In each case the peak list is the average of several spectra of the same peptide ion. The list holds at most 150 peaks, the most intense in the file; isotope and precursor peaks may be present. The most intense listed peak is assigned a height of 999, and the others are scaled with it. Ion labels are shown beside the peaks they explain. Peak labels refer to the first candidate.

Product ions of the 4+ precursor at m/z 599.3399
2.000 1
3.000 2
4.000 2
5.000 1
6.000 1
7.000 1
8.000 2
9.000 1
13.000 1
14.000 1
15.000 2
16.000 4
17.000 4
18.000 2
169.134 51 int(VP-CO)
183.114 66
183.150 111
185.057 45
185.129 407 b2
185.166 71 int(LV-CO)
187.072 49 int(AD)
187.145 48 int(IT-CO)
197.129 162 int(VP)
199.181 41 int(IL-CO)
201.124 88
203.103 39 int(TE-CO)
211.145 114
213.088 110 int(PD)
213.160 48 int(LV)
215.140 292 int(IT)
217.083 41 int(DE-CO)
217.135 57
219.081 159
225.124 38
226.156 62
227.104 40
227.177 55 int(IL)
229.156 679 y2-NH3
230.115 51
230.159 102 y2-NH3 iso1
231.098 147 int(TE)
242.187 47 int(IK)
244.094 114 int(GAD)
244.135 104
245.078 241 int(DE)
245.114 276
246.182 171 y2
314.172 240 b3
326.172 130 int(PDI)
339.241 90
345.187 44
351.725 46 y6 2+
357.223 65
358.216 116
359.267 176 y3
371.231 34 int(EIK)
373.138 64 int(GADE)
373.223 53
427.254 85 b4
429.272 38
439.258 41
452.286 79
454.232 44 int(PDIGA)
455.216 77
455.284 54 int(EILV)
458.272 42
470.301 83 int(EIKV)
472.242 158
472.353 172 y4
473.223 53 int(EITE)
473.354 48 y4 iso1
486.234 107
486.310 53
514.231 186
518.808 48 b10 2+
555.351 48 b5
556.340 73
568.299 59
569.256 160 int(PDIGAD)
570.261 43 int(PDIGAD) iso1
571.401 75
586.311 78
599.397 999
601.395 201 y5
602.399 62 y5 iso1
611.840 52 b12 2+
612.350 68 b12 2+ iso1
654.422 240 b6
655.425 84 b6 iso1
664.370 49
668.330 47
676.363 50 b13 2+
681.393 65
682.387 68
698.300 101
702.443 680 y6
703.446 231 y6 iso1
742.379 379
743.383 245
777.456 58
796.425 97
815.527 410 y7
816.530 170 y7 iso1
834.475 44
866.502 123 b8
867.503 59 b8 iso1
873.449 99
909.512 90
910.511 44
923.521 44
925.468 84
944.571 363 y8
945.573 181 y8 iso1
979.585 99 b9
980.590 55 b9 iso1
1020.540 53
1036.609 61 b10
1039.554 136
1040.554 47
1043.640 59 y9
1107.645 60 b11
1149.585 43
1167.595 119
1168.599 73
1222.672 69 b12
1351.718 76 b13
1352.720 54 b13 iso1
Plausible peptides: {"AIEIKVPDIGADEVEITEILVK": 0.99}
PTMs: none
Chemical formula: C108H184N24O36
Intensity explained: 58%
Species: Escherichia coli
Stretches of unproven order: A1-I2, P7-D8, V21-K22

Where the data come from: Sample: Escherichia coli. Which fragmentation method? HCD.